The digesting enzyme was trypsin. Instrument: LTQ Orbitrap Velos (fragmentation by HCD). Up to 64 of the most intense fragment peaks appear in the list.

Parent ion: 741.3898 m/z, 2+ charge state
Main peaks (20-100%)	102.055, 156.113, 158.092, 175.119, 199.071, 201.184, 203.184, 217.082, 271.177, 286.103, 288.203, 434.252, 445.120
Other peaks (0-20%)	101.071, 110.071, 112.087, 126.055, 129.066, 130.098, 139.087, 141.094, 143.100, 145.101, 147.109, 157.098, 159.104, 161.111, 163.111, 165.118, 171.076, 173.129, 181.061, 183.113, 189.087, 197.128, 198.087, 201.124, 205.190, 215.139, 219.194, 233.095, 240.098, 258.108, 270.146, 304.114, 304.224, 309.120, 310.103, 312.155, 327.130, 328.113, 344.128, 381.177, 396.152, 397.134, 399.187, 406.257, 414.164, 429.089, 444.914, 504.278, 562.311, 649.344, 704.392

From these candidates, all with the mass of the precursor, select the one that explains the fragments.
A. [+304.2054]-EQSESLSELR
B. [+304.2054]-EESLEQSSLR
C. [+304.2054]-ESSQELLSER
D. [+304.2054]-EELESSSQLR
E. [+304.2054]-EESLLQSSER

A.

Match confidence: 0.99
Marked peaks:
- y1+, 175.119
- y2+, 288.203
- y1-NH3+, 158.092
- b1+, 434.252
- y2-NH3+, 271.177
- int SES-H2O, 286.103
- immonium E, 102.055
- int SES, 304.114
- immonium R-NH3, 112.087
- b2+, 562.311
- immonium Q, 101.071
- y4+, 504.278
- a1+, 406.257
- b3+, 649.344
- y6+, 704.392